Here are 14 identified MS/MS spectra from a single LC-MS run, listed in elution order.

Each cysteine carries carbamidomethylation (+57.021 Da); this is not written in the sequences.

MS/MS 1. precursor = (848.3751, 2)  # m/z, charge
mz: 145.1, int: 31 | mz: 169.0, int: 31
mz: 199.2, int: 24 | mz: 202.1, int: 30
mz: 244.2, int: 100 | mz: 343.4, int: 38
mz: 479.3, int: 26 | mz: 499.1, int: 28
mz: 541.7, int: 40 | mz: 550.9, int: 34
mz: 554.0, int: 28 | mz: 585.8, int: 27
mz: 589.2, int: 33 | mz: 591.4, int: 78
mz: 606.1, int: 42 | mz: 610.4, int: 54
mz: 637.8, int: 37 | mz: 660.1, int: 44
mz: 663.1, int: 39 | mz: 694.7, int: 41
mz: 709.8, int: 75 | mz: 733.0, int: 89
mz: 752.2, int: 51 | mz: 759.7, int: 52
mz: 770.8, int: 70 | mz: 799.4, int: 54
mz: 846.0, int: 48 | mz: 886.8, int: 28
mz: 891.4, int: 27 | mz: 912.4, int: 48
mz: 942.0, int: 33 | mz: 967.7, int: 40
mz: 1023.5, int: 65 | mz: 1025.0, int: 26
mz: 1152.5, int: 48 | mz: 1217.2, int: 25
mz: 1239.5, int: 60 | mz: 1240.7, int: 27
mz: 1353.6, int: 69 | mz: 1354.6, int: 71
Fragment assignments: y5 = 591.4; y9 = 1023.5; y10 = 1152.5; y11 = 1239.5; y12 = 1353.6; b3 = 244.2; b4 = 343.4; a2 = 145.1; y12 iso1 = 1354.6
Plausible peptides:
1) TAAVNSEGTNCPSTMR	0.90
Error: +0.3 ppm | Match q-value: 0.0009

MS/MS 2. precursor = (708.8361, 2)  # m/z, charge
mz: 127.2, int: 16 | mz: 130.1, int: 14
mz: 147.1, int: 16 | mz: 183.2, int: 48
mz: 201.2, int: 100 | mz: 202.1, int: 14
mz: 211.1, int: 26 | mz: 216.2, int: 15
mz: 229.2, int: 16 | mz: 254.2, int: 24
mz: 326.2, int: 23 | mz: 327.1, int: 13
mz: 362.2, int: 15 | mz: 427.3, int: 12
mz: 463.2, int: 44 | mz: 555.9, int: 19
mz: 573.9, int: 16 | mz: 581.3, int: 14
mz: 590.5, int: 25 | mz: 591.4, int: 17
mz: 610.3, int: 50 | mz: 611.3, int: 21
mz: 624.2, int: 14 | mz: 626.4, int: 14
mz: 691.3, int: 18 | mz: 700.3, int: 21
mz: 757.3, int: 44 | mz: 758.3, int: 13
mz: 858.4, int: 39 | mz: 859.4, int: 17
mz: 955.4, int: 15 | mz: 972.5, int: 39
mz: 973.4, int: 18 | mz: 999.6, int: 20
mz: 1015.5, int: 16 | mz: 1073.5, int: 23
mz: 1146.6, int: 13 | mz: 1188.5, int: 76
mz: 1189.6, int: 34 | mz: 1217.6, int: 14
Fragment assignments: y1 = 147.1; y3 = 362.2; y4 = 463.2; y5 = 610.3; y6 = 757.3; y7 = 858.4; y8 = 972.5; y9 = 1073.5; y10 = 1188.5; b2 = 229.2; y1-NH3 = 130.1; y8-NH3 = 955.4; b2-H2O = 211.1; b3-H2O = 326.2; b4-H2O = 427.3; a2 = 201.2; y5 iso1 = 611.3; y6 iso1 = 758.3; y7 iso1 = 859.4; y8 iso1 = 973.4; y10 iso1 = 1189.6
Plausible peptides:
1) EVDTNTFFTNTK	0.99
Error: +0.5 ppm | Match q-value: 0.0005

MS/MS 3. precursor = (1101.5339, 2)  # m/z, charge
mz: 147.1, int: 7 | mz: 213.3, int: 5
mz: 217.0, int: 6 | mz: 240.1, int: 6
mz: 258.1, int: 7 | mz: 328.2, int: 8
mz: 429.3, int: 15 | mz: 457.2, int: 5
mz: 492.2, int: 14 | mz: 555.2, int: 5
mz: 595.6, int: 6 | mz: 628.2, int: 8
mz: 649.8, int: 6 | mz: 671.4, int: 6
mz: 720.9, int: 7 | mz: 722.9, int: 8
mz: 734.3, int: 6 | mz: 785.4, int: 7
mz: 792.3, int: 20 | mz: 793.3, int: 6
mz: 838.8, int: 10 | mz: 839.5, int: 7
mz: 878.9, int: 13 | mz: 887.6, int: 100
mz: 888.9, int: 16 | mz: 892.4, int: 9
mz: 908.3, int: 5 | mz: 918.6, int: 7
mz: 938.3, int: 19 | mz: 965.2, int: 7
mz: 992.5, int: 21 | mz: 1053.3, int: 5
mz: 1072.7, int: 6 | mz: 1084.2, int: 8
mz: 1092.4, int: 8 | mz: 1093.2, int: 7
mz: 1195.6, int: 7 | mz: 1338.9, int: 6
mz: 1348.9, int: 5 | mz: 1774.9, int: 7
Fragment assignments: y1 = 147.1; y4 = 492.2; y7 = 792.3; y9 = 992.5; y15^2 = 838.8; y16^2 = 887.6; y17^2 = 938.3; b2 = 213.3; b3 = 328.2; b4 = 429.3; y2-H2O = 258.1; a6 = 555.2; precursor-H2O^2 = 1092.4; y7 iso1 = 793.3
Plausible peptides:
1) VLDTPGPCQEITVSNVSEEK	0.90
Error: +0.5 ppm | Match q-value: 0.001

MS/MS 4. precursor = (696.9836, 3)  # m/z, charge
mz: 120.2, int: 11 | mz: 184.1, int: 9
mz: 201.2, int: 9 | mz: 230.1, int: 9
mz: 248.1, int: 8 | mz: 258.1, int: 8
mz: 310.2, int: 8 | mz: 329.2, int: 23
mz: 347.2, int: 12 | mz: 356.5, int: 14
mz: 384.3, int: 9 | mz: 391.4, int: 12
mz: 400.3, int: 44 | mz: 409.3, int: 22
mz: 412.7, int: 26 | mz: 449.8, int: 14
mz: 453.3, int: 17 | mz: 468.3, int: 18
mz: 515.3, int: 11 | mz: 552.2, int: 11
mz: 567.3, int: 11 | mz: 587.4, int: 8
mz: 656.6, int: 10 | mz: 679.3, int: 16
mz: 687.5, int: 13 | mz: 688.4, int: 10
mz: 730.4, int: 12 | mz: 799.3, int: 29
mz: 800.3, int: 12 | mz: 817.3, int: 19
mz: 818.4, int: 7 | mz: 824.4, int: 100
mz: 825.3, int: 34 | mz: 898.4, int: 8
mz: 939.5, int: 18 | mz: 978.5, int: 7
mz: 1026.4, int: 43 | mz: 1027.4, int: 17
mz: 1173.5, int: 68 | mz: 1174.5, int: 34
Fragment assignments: y2 = 310.2; y4 = 468.3; y5 = 567.3; y7 = 824.4; y7^2 = 412.7; y8 = 939.5; y9 = 1026.4; y10 = 1173.5; y10^2 = 587.4; b2 = 248.1; b3 = 347.2; b5 = 515.3; b5^2 = 258.1; b7 = 730.4; b8 = 817.3; b8^2 = 409.3; b2-H2O = 230.1; b3-H2O = 329.2; b8-H2O = 799.3; b9-H2O = 898.4; b9-H2O^2 = 449.8; Imm-F = 120.2; b8-H2O iso1 = 800.3; b8 iso1 = 818.4; y7 iso1 = 825.3; y9 iso1 = 1027.4; y10 iso1 = 1174.5
Plausible peptides:
1) CSVPATNSVFSDPCVGTYK	0.99
Error: -0.1 ppm | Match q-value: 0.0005

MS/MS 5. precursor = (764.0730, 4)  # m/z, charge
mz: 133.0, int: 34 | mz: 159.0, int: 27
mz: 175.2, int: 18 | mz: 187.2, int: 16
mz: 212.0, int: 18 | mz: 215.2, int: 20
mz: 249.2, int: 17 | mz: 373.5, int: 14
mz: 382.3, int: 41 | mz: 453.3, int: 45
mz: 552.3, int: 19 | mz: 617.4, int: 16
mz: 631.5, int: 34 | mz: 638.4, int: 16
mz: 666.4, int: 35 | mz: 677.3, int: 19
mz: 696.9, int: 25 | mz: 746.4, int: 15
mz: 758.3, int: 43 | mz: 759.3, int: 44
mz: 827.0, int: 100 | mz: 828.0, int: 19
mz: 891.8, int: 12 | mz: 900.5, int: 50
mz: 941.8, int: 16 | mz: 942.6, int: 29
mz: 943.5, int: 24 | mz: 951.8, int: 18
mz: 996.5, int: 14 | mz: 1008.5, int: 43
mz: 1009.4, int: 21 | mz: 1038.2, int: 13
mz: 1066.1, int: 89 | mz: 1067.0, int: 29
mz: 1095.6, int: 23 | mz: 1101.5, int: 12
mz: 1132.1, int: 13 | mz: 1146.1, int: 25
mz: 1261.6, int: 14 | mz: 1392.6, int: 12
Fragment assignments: y1 = 175.2; y3 = 453.3; y4 = 552.3; y5 = 666.4; y6^2 = 382.3; b10 = 1261.6; b10^2 = 631.5; b11 = 1392.6; b11^2 = 696.9; b13^2 = 827.0; b14^2 = 900.5; b16^2 = 1008.5; b17^2 = 1066.1; b18^2 = 1146.1; y6-NH3 = 746.4; y18-H2O^2 = 1132.1; a2 = 249.2; precursor-H2O^4 = 759.3
Plausible peptides:
1) IYNRPEMYGHMMEFTDDCPNVYDR	0.99
Error: +0.5 ppm | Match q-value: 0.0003

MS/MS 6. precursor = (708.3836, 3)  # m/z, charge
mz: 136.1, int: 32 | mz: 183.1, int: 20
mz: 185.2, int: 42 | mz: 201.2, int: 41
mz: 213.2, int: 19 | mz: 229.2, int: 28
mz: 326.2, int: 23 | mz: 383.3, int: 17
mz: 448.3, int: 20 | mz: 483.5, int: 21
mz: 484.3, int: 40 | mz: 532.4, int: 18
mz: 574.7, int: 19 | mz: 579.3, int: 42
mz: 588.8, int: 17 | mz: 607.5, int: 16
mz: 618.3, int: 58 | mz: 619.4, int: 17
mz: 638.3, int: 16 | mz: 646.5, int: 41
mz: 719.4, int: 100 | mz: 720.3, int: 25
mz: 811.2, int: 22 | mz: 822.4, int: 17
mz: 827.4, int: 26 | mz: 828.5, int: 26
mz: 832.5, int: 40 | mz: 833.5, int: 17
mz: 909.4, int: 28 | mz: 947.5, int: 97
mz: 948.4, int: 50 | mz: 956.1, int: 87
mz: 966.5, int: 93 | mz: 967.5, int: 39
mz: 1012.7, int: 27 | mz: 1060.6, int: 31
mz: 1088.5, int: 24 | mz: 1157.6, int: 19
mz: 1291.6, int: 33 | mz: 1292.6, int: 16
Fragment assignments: y4 = 448.3; y6 = 618.3; y7 = 719.4; y8 = 832.5; y9 = 947.5; y10 = 1060.6; y11 = 1157.6; y11^2 = 579.3; y19^2 = 956.1; y20^2 = 1012.7; b2 = 213.2; b4 = 484.3; b6 = 638.3; b8 = 822.4; b9 = 909.4; b10 = 966.5; b11^2 = 532.4; b12^2 = 588.8; b13 = 1291.6; b13^2 = 646.5; a2 = 185.2; y6 iso1 = 619.4; y7 iso1 = 720.3; y8 iso1 = 833.5; y9 iso1 = 948.4; b10 iso1 = 967.5; b13 iso1 = 1292.6
Plausible peptides:
1) VLDRPGPSSGPLDITGLTAEK	0.99
Error: +0.9 ppm | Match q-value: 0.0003

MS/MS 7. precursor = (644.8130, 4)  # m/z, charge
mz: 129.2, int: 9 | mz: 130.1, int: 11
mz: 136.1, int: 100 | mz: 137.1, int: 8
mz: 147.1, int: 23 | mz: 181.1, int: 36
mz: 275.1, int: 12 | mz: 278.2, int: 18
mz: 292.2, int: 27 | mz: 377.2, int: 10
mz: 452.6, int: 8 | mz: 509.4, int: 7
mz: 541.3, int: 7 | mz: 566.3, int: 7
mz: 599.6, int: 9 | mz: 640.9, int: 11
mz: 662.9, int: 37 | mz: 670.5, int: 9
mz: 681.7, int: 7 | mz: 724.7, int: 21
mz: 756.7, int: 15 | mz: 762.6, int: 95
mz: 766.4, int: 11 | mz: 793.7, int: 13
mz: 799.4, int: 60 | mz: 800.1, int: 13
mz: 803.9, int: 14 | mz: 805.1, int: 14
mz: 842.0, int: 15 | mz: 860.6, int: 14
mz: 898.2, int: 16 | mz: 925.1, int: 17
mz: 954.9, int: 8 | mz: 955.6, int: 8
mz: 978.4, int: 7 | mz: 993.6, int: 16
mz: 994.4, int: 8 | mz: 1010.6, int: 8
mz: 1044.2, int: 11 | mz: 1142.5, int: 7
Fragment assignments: y1 = 147.1; y2 = 278.2; y3 = 377.2; y6 = 766.4; y8^2 = 509.4; y11^2 = 681.7; y13^2 = 803.9; y14^2 = 860.6; y15^2 = 925.1; y16^2 = 993.6; y16^3 = 662.9; y18^3 = 724.7; y19^3 = 762.6; b2 = 292.2; b17^2 = 1044.2; y1-NH3 = 130.1; b2-NH3 = 275.1; b16-H2O^2 = 978.4; Imm-Y = 136.1
Plausible peptides:
1) YQLSVHELDESEENHYLLVMK	0.99
Error: -1.4 ppm | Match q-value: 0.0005

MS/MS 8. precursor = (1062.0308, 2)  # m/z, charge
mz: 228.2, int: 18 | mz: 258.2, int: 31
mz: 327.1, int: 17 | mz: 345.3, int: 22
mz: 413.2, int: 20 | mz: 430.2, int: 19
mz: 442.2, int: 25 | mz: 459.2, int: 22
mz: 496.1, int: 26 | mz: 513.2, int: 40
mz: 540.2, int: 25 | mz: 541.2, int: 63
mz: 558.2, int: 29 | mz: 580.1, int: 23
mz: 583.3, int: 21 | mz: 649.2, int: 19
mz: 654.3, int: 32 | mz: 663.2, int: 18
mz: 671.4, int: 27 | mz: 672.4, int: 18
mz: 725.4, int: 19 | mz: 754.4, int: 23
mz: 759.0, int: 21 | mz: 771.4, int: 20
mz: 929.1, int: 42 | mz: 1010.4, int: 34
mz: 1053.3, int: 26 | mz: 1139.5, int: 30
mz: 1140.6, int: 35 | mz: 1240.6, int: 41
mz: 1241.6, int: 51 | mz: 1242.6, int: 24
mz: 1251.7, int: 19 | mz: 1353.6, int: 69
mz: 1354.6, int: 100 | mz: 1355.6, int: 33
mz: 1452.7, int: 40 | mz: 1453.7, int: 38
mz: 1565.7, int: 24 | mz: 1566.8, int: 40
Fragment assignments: y9 = 1010.4; y10 = 1139.5; y11 = 1240.6; y12 = 1353.6; y13 = 1452.7; y14 = 1565.7; b2 = 258.2; b3 = 345.3; b4 = 459.2; b5 = 558.2; b6 = 671.4; b3-H2O = 327.1; b4-NH3 = 442.2; b5-H2O = 540.2; b5-NH3 = 541.2; b6-NH3 = 654.3; precursor-H2O^2 = 1053.3; y13 iso1 = 1453.7
Plausible peptides:
1) QESNVLVLTESNFDETVAK	0.99
Error: +1.9 ppm | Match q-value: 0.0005

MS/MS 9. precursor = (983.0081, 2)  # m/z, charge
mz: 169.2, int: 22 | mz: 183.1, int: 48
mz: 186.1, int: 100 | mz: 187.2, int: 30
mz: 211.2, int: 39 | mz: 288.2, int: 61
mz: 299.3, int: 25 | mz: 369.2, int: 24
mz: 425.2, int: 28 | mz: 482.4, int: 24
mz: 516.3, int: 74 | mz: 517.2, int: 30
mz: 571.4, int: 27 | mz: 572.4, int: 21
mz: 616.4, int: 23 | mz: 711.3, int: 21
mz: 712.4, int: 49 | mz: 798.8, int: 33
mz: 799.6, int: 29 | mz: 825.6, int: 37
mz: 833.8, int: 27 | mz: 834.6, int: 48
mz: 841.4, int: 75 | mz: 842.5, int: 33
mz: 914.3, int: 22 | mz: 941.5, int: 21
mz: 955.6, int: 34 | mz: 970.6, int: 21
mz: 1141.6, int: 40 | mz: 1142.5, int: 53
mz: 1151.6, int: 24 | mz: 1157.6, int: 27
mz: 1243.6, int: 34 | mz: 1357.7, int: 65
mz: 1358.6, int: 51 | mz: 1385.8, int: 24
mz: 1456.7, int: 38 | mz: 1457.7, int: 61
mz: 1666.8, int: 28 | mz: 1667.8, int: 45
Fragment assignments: y4 = 516.3; y7 = 841.4; y8 = 955.6; y10 = 1141.6; y10^2 = 571.4; y12 = 1357.7; y13 = 1456.7; y15 = 1666.8; y15^2 = 833.8; b2 = 186.1; b3 = 299.3; b2-NH3 = 169.2; y4 iso1 = 517.2; y7 iso1 = 842.5; y12 iso1 = 1358.6
Plausible peptides:
1) ANIPIVDTGENPEVPFPR	0.90
Error: +0.7 ppm | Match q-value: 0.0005

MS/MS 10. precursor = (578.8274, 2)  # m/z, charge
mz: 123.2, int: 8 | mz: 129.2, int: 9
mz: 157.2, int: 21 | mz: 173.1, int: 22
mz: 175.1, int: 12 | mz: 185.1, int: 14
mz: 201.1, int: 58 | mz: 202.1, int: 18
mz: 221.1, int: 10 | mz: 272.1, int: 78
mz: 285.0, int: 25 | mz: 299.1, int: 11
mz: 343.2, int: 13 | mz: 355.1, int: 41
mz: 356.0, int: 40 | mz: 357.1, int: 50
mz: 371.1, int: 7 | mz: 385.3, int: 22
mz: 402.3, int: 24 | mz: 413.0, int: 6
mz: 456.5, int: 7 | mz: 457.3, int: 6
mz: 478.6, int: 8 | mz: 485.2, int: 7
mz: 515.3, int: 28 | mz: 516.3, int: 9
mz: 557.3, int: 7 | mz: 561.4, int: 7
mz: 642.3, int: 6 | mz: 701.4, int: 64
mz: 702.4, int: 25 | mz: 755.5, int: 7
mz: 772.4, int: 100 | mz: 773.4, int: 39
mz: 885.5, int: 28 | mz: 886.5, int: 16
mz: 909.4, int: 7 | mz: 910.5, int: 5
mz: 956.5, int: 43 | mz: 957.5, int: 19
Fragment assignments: y1 = 175.1; y3 = 402.3; y4 = 515.3; y5 = 701.4; y6 = 772.4; y7 = 885.5; y8 = 956.5; b2 = 201.1; b3 = 272.1; b4 = 385.3; b6 = 642.3; y1-H2O = 157.2; a2 = 173.1; y4 iso1 = 516.3; y5 iso1 = 702.4; y6 iso1 = 773.4; y7 iso1 = 886.5; y8 iso1 = 957.5
Plausible peptides:
1) AEAIAWLLNR	0.99
Error: +0.2 ppm | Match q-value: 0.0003

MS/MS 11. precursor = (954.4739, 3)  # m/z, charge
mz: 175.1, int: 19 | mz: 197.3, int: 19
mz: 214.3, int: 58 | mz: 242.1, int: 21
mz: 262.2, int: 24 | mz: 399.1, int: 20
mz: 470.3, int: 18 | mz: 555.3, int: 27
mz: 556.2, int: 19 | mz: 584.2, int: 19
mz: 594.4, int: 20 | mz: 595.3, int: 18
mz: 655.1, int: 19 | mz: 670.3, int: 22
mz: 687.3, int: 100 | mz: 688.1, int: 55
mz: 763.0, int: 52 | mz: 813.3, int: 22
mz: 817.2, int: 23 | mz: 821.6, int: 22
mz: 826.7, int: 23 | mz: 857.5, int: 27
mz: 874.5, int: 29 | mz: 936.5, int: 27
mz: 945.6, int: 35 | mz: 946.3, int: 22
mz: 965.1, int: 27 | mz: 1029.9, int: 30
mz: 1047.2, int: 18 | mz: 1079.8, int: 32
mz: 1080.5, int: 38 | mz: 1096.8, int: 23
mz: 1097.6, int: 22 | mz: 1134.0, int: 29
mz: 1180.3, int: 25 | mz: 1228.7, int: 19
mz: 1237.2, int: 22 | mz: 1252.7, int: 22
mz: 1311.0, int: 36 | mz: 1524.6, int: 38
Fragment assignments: y1 = 175.1; y2 = 262.2; y3 = 399.1; y4 = 470.3; y6 = 670.3; y14 = 1524.6; y14^2 = 763.0; y17^2 = 965.1; y18^2 = 1029.9; y19^2 = 1080.5; y21^2 = 1180.3; y22^2 = 1237.2; y23^2 = 1311.0; b2 = 242.1; b19^2 = 1096.8; a2 = 214.3; b14^2 or y15^2 = 826.7
Plausible peptides:
1) QIFNSLTEYIQGPCIGNQQSLAHSR	0.99
Error: +2.5 ppm | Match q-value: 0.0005

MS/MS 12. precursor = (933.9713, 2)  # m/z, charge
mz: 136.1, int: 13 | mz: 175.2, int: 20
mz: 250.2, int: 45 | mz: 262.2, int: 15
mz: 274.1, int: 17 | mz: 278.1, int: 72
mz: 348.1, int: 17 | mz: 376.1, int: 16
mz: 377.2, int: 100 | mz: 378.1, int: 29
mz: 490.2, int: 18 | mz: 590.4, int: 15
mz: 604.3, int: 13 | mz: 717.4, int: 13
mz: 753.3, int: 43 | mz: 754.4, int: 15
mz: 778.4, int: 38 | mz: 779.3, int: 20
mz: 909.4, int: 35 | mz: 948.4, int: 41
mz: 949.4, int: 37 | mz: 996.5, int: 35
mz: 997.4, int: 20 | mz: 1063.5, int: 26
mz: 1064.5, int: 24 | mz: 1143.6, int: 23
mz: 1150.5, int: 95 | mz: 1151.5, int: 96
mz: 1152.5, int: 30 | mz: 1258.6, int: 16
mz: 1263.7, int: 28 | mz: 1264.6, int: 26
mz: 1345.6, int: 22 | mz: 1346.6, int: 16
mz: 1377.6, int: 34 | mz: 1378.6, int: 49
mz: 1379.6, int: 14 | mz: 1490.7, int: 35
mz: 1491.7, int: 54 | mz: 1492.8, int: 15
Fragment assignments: y1 = 175.2; y2 = 274.1; y7 = 778.4; y9 = 948.4; y10 = 1063.5; y11 = 1150.5; y12 = 1263.7; y13 = 1377.6; y14 = 1490.7; b2 = 278.1; b3 = 377.2; b4 = 490.2; b5 = 604.3; b6 = 717.4; a2 = 250.2; Imm-Y = 136.1; b3 iso1 = 378.1; y7 iso1 = 779.3; y12 iso1 = 1264.6
Plausible peptides:
1) NYVLNISDGIGNFGEVR	0.99
Error: +0.5 ppm | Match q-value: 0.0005

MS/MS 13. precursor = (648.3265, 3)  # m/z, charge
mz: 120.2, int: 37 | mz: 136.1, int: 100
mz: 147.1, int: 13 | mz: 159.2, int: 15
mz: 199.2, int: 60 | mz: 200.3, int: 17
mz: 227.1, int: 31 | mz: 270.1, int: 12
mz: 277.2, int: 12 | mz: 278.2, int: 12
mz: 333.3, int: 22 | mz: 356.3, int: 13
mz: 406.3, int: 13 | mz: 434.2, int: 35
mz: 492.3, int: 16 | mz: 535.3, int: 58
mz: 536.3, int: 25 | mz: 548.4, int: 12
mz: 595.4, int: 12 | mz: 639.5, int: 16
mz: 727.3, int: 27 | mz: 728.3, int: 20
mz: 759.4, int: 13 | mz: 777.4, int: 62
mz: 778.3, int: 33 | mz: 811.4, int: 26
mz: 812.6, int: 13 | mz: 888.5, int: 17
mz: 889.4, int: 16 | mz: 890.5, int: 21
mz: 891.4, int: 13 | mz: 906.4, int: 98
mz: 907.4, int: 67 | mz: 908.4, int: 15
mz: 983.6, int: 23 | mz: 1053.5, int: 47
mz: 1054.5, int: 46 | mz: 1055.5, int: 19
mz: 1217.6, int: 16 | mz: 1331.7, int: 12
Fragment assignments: y1 = 147.1; y3 = 333.3; y4 = 434.2; y5 = 535.3; y7 = 777.4; y8 = 906.4; y9 = 1053.5; b2 = 227.1; b3 = 356.3; b7 = 727.3; b8 = 890.5; b6-H2O = 595.4; b11-H2O^2 = 639.5; a2 = 199.2; Imm-F = 120.2; Imm-Y = 136.1; y5 iso1 = 536.3; y7 iso1 = 778.3; b8 iso1 = 891.4; y8 iso1 = 907.4
Plausible peptides:
1) LLEASVNYFEEITTGEK	0.99
Error: +0.3 ppm | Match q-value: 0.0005

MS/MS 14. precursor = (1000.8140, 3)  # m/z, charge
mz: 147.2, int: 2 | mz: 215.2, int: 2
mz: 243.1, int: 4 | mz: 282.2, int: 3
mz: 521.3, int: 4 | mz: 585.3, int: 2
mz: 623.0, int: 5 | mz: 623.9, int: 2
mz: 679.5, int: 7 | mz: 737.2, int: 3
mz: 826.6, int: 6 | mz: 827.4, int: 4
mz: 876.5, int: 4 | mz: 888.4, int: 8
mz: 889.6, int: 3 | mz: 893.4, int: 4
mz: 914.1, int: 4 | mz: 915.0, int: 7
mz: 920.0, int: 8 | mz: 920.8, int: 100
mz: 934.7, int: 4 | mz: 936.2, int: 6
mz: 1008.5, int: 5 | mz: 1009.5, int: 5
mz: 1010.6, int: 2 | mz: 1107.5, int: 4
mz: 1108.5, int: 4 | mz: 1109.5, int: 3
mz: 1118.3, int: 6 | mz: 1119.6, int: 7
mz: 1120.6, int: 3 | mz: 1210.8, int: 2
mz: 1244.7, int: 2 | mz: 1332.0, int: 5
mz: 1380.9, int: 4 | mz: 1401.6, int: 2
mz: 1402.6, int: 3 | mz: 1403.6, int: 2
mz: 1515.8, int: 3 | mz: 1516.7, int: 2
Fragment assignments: y4 = 521.3; y8 = 893.4; y9 = 1008.5; y10 = 1107.5; y11 = 1244.7; y11^2 = 623.0; y12^2 = 679.5; y17^2 = 936.2; y21^2 = 1210.8; y25^3 = 920.0; b2 = 243.1; y20-H2O^2 = 1108.5; a2 = 215.2
Plausible peptides:
1) IEPPSGWSFEPTTVDLHVDGVTDICTK	0.90
Error: -0.7 ppm | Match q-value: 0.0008

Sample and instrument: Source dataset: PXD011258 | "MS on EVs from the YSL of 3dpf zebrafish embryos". The biological material was derived from Danio rerio. The study characterises extracellular vesicles (exosomes) in zebrafish using CD63-pHluorin as a marker. EVs from cultured zebrafish fibroblasts were profiled first. Then EVs from dissociated 3 dpf embryos expressing CD63-pHluorin in the yolk syncytial layer were enriched by GFP-trap and compared with a background pull-down from non-expressing control embryos. Sample details: material: extracellular vesicles. For digestion, trypsin was used. Instrument: LTQ Orbitrap; fragmentation: HCD. The fragment scans are low resolution (about ±0.5 m/z).